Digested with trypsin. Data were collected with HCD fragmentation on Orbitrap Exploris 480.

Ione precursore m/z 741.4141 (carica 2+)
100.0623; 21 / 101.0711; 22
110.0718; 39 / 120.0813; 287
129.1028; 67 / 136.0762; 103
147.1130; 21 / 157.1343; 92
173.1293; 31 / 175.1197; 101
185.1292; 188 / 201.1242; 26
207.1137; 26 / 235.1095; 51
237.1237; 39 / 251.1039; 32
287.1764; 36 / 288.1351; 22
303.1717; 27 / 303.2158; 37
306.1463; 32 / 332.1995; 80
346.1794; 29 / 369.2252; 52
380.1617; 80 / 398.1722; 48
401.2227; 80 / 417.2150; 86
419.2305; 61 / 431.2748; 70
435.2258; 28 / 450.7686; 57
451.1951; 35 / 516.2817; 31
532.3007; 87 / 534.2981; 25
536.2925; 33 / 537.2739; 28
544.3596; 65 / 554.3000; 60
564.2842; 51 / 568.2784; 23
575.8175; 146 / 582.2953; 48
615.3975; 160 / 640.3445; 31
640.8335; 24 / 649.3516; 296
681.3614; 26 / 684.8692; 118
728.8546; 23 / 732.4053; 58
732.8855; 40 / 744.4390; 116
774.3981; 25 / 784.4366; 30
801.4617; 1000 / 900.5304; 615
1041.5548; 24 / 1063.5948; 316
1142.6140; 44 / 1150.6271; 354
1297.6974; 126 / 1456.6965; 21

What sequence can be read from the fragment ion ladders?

The neutral mass of the precursor (m/z 741.4141, 2+) is 1480.814 Da.

Here is the y series, read from the C-terminus and starting from water plus a proton (19.018):
y1 175.1197: +156.1019 = R
y2 303.2158: +128.0961 = K
y3 431.2748: +128.0590 = Q
y4 544.3596: +113.0848 = L/I
y5 615.3975: +71.0379 = A
y6 744.4390: +129.0415 = E
y7 801.4617: +57.0227 = G
y8 900.5304: +99.0687 = V
y9 1063.5948: +163.0644 = Y
y10 1150.6271: +87.0323 = S
y11 1297.6974: +147.0703 = F
From the final y ion to the whole peptide (MH+): 184.12 = a gap consistent with A + L/I

b series, N-terminal end first, starting from the mass of a proton (1.007):
b2 185.1292: +184.1219 = a gap consistent with A + L/I
b3 332.1995: +147.0703 = F
b4 419.2305: +87.0310 = S
b5 582.2953: +163.0648 = Y
b6 681.3614: +99.0661 = V

Sequence with mass gaps: <gap 184.1219>FSYVGEALQKR. L stands for leucine or isoleucine, which have the same mass.

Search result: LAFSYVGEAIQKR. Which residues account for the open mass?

LA weighs 184.121, for the gap of 184.1219.
The peptide's calculated mass is 1480.804 Da.

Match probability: 0.99
Peaks accounted for: immonium Q 101.0711 | immonium F 120.0813 | immonium Y 136.0762 | a2 157.1343 | y1 175.1197 | b2 185.1292 | FS-CO internal 207.1137 | FS internal 235.1095 | SY internal 251.1039 | AFS-H2O internal 288.1351 | y2 303.2158 | AFS internal 306.1463 | b3 332.1995 | FSY-H2O internal 380.1617 | FSY internal 398.1722 | b4-H2O 401.2227 | b4 419.2305 | y3 431.2748 | y8(2+) 450.7686 | y9(2+) 532.3007 | y4 544.3596 | a5 554.3000 | b5-H2O 564.2842 | y10(2+) 575.8175 | b5 582.2953 | y5 615.3975 | y11-H2O(2+) 640.3445 | y11-NH3(2+) 640.8335 | y11(2+) 649.3516 | b6 681.3614 | y12(2+) 684.8692 | parent-H2O(2+) 732.4053 | y6 744.4390 | y7-NH3 784.4366 | y7 801.4617 | y8 900.5304 | y9 1063.5948 | y10 1150.6271 | y11 1297.6974